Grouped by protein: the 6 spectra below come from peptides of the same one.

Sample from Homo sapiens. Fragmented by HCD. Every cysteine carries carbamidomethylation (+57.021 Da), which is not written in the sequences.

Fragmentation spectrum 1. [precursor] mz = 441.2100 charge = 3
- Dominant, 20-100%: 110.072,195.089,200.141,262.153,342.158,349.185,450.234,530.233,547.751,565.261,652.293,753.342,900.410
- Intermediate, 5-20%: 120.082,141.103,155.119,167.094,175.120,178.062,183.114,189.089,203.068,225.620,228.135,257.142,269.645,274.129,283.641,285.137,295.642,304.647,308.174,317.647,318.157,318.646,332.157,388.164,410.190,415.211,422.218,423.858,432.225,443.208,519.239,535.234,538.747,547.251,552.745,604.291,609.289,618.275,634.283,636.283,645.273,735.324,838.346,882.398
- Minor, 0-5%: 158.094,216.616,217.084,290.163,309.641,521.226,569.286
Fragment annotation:
| m/z | ion |
|---|---|
| 450.23 | y4 |
| 349.19 | y3 |
| 200.14 | a2 |
| 195.09 | internal GH |
| 900.41 | y8 |
| 753.34 | y7 |
| 652.29 | y6 |
| 565.26 | y5 |
| 262.15 | y2 |
| 547.75 | y10²⁺ |
| 342.16 | internal GHF |
| 110.07 | imm(H) |
| 167.09 | internal GH-CO |
| 175.12 | y1 |
| 120.08 | imm(F) |
| 634.28 | y6-H2O |
| 882.40 | y8-H2O |
| 547.25 | y5-H2O |
| 519.24 | y9²⁺ |
| 228.14 | b2 |
| 538.75 | y10-H2O²⁺ |
| 189.09 | internal TS |
| 225.62 | y4²⁺ |
| 735.32 | y7-H2O |
| 604.29 | y11²⁺ |
| 274.13 | y5-H2O²⁺ |
| 308.17 | internal LGH |
| 285.14 | internal HF |
| 422.22 | b4 |
| 203.07 | internal SD |
| 432.23 | y4-H2O |
| 332.16 | y3-NH3 |
| 317.65 | y6-H2O²⁺ |
| 443.21 | internal GHFT |
| 257.14 | internal HF-CO |
| 216.62 | y4-H2O²⁺ |
| 217.08 | internal DT |
| 569.29 | b5 |
| 158.09 | y1-NH3 |
Peptide matches:
1. NLGHFTSDTSSR - 0.90

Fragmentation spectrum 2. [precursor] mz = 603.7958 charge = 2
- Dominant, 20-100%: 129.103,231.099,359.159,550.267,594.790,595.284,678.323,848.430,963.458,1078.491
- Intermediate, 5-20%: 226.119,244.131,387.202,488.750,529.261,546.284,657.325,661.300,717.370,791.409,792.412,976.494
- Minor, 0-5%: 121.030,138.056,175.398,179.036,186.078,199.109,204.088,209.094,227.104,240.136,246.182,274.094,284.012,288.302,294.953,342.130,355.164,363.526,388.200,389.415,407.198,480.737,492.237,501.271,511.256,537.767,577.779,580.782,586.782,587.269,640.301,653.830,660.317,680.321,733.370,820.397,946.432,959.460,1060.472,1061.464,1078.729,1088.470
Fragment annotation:
| m/z | ion |
|---|---|
| 1078.49 | y9 |
| 848.43 | y7 |
| 963.46 | y8 |
| 595.28 | precursor-NH3²⁺ |
| 678.32 | y5 |
| 550.27 | y4 |
| 231.10 | y2 |
| 359.16 | b3 |
| 594.79 | precursor-H2O²⁺ |
| 244.13 | b2 |
| 226.12 | b2-H2O |
| 488.75 | b8²⁺ |
| 976.49 | b8 |
| 387.20 | y3 |
| 661.30 | y5-NH3 |
| 529.26 | b5 |
| 791.41 | y6 |
| 657.33 | b6 |
| 501.27 | a5 |
| 227.10 | b2-NH3 |
| 1061.46 | y9-NH3 |
| 511.26 | b5-H2O |
| 1060.47 | y9-H2O |
| 640.30 | b6-NH3 |
| 946.43 | y8-NH3 |
| 820.40 | b7 |
| 959.46 | b8-NH3 |
| 660.32 | y5-H2O |
| 342.13 | b3-NH3 |
Peptide matches:
1. KDDGLQYRPD - 0.99

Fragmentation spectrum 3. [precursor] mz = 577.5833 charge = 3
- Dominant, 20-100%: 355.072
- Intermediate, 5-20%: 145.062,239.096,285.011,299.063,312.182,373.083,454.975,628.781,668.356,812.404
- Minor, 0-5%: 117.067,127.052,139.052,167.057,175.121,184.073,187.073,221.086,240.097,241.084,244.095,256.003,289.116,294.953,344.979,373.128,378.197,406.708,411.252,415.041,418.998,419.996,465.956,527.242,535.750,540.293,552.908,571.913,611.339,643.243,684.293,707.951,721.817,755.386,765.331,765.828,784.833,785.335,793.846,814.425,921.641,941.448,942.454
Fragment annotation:
| m/z | ion |
|---|---|
| 812.40 | y8 |
| 628.78 | y12²⁺ |
| 145.06 | b2 |
| 668.36 | y6 |
| 312.18 | y2 |
| 721.82 | y14²⁺ |
| 793.85 | y16²⁺ |
| 184.07 | b3-H2O |
| 540.29 | y4 |
| 755.39 | y7 |
| 406.71 | y8²⁺ |
| 175.12 | y1 |
| 244.10 | internal GEG |
| 411.25 | y3 |
| 117.07 | a2 |
| 765.83 | y15²⁺+i |
| 941.45 | y9 |
| 571.91 | precursor-NH3³⁺ |
| 765.33 | y15²⁺ |
| 785.34 | y16-NH3²⁺ |
| 127.05 | b2-H2O |
| 535.75 | y10²⁺ |
| 784.83 | y16-H2O²⁺ |
| 289.12 | b4 |
| 643.24 | b8-H2O |
| 684.29 | y13-H2O²⁺ |
| 611.34 | y5 |
| 378.20 | y7²⁺ |
| 527.24 | y10-NH3²⁺ |
Peptide matches:
1. GSGSGEGEEEGSGAEVHR - 0.99

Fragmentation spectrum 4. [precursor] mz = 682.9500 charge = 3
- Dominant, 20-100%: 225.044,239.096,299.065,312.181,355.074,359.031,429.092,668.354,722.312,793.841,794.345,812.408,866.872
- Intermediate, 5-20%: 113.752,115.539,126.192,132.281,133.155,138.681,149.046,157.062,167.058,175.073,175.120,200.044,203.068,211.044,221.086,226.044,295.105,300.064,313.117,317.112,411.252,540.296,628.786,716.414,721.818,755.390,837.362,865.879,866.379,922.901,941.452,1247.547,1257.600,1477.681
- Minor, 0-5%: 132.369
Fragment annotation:
| m/z | ion |
|---|---|
| 812.41 | y8 |
| 794.35 | y16²⁺+i |
| 312.18 | y2 |
| 793.84 | y16²⁺ |
| 668.35 | y6 |
| 721.82 | y14²⁺ |
| 411.25 | y3 |
| 203.07 | b2 |
| 922.90 | y19²⁺ |
| 837.36 | y17²⁺ |
| 941.45 | y9 |
| 540.30 | y4 |
| 755.39 | y7 |
| 866.38 | y18²⁺+i |
| 628.79 | y12²⁺ |
| 175.12 | y1 |
| 865.88 | y18²⁺ |
| 175.07 | a2 |
| 317.11 | b3 |
Peptide matches:
1. SDNGSGSGEGEEEGSGAEVHR - 0.99

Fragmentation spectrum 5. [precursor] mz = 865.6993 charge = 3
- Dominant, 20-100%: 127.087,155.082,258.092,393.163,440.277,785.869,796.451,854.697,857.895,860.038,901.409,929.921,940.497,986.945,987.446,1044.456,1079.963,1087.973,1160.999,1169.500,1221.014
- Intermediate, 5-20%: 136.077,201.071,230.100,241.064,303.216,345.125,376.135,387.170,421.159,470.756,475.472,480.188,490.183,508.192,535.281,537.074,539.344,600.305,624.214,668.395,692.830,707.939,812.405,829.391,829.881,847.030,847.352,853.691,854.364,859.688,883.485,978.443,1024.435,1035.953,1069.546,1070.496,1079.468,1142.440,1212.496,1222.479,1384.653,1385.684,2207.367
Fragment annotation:
| m/z | ion |
|---|---|
| 1087.97 | y22²⁺ |
| 929.92 | y19²⁺ |
| 258.09 | b2 |
| 987.45 | y20²⁺+i |
| 393.16 | a3 |
| 857.90 | y17²⁺ |
| 986.95 | y20²⁺ |
| 1044.46 | y21²⁺ |
| 1169.50 | y23²⁺ |
| 860.04 | precursor-NH3³⁺ |
| 940.50 | y9 |
| 796.45 | y7 |
| 901.41 | y18²⁺ |
| 785.87 | y15²⁺ |
| 440.28 | y3 |
| 1161.00 | y23-NH3²⁺ |
| 1079.96 | y22-NH3²⁺+i |
| 303.22 | y2 |
| 692.83 | y13²⁺ |
| 421.16 | b3 |
| 1069.55 | y10 |
| 1384.65 | y13 |
| 470.76 | y9²⁺ |
| 535.28 | y10²⁺ |
| 978.44 | y20-NH3²⁺ |
| 1079.47 | y22-NH3²⁺ |
| 508.19 | b4 |
| 539.34 | y4 |
| 668.40 | y5 |
| 859.69 | precursor-H2O³⁺ |
| 490.18 | b4-H2O |
| 136.08 | imm(Y) |
| 883.49 | y8 |
| 1035.95 | y21-NH3²⁺ |
| 230.10 | a2 |
| 829.39 | y16²⁺ |
Peptide matches:
1. PCYSDNGSGSGEGEEEGSGAEVHRK - 0.99

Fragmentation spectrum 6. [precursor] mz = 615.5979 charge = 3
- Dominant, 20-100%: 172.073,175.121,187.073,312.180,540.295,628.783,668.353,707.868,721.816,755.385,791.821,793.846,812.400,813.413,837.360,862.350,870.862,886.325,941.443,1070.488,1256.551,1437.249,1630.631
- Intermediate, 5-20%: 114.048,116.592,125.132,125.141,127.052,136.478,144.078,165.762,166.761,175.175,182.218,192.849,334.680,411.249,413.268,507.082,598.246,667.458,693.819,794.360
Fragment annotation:
| m/z | ion |
|---|---|
| 668.35 | y6 |
| 812.40 | y8 |
| 172.07 | b2 |
| 628.78 | y12²⁺ |
| 793.85 | y16²⁺ |
| 837.36 | y17²⁺ |
| 755.39 | y7 |
| 941.44 | y9 |
| 175.12 | y1 |
| 312.18 | y2 |
| 721.82 | y14²⁺ |
| 540.30 | y4 |
| 1070.49 | y10 |
| 1256.55 | y12 |
| 886.33 | b10-H2O |
| 187.07 | internal GE |
| 411.25 | y3 |
| 144.08 | a2 |
| 334.68 | y6²⁺ |
Peptide matches:
1. NGSGSGEGEEEGSGAEVHR - 0.99

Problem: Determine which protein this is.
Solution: Tomoregulin-1 (TMEFF1, Q8IYR6).

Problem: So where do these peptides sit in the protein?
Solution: PCYSDNGSGSGEGEEEGSGAEVHRK (142-166), SDNGSGSGEGEEEGSGAEVHR (145-165), NGSGSGEGEEEGSGAEVHR (147-165), GSGSGEGEEEGSGAEVHR (148-165), KDDGLQYRPD (247-256), NLGHFTSDTSSR (367-378).

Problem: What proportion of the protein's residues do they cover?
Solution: 47 out of 380 residues (12%).